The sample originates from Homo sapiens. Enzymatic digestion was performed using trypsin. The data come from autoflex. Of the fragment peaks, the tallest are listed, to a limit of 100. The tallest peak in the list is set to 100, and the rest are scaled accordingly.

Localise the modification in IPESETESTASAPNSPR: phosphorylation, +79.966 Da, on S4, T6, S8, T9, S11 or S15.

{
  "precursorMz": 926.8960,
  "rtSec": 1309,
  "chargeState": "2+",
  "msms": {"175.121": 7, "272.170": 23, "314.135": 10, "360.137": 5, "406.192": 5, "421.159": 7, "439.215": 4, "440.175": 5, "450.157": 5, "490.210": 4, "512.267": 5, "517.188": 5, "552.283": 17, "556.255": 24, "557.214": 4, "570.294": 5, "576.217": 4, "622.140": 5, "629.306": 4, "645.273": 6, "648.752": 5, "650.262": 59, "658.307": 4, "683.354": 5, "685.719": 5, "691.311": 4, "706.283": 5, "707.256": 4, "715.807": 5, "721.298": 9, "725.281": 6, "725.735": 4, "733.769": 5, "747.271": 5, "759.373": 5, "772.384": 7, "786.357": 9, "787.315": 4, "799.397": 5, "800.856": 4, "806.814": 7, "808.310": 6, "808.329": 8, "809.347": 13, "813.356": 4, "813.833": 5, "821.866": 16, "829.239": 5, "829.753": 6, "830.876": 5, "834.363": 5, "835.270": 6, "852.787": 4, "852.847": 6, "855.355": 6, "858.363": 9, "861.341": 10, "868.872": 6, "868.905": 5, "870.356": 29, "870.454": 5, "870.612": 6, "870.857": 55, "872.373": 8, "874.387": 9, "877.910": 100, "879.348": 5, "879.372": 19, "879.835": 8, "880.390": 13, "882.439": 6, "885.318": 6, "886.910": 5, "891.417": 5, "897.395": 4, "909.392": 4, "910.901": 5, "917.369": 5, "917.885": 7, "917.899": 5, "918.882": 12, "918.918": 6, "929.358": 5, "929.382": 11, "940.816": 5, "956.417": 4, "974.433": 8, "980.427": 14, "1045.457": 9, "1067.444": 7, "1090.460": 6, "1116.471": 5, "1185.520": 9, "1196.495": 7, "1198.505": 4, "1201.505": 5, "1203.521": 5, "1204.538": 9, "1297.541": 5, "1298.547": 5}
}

The ions y5 at 650.262, y6 at 721.298 and b12 at 1203.521 fit S15 and not S11. Modification at S15 explains y5 at 650.262, y6 at 721.298 and y8 at 879.372; modification at T9 does not. y5 at 650.262, y8 at 879.372 and y9 at 980.427 can be matched with the modification on S15, but not with it on S8. IPESETESTASAPNS(+79.97)PR, with S15 as the site.

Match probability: 99%
Ion assignments: 175.121 y1, 272.170 y2, 650.262 y5, 721.298 y6, 808.329 y7, 879.372 y8, 980.427 y9, 1067.444 y10, 1196.495 y11, 1297.541 y12, 870.356 y16^2+, 556.255 b5, 786.357 b7, 974.433 b9, 1045.457 b10, 1203.521 b12, 421.159 y3-18, 552.283 y5-98, 882.439 y9-98, 861.341 y16-18^2+, 855.355 b8-18, 956.417 b9-18, 1185.520 b12-18, 877.910 precursor-98^2+, 917.899 precursor-18^2+, 314.135 int(PES), 360.137 int(ETE), 870.857 y16^2+ isotope, 1298.547 y12 isotope